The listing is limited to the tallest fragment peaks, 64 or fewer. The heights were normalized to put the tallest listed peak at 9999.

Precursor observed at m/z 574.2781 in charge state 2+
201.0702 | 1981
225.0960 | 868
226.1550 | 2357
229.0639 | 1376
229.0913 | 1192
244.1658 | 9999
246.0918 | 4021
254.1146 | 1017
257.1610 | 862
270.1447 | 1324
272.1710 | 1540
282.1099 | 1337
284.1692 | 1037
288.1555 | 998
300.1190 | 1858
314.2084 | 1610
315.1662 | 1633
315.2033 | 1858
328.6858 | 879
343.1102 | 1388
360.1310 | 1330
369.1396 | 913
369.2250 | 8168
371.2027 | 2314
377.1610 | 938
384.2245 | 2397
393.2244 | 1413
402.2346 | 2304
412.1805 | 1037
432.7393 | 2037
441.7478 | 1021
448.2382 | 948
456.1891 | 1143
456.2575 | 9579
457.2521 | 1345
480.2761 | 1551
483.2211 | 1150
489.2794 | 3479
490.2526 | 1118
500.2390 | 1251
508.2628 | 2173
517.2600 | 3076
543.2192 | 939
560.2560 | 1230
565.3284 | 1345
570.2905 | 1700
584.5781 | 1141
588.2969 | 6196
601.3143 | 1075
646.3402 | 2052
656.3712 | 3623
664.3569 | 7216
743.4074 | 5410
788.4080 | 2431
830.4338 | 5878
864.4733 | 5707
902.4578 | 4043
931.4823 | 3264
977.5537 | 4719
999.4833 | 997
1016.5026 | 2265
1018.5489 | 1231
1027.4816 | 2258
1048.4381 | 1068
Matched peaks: 244.1658 = y2, 402.2346 = y4, 517.2600 = y5, 588.2969 = y6, 788.4080 = y7, 902.4578 = y8, 1016.5026 = y9, 246.0918 = b2, 360.1310 = b3, 560.2560 = b4, 226.1550 = y2-H2O, 384.2245 = y4-H2O, 500.2390 = y5-NH3, 570.2905 = y6-H2O, 999.4833 = y9-NH3, 229.0639 = b2-NH3, 343.1102 = b3-NH3, 543.2192 = b4-NH3
Best match: MNNK[+72.0211]ADGTPK
Conf.: good
Elemental formula: C46H78N14O18S | Calculated monoisotopic mass: 1146.5339 Da | Backbone bonds with an ion: 7 of 9 | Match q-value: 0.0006 | Organism: Homo sapiens

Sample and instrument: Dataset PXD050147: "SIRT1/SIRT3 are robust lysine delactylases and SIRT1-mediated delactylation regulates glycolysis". The material is from Homo sapiens. The sample: strain: HepG2; material: cells; health: hepatoblastoma; genotype: SIRT1 knockout; extract: lysine lactylation peptide enrichment (pan anti-Kla). Cleaved with trypsin. Setup: Q Exactive HF, HCD.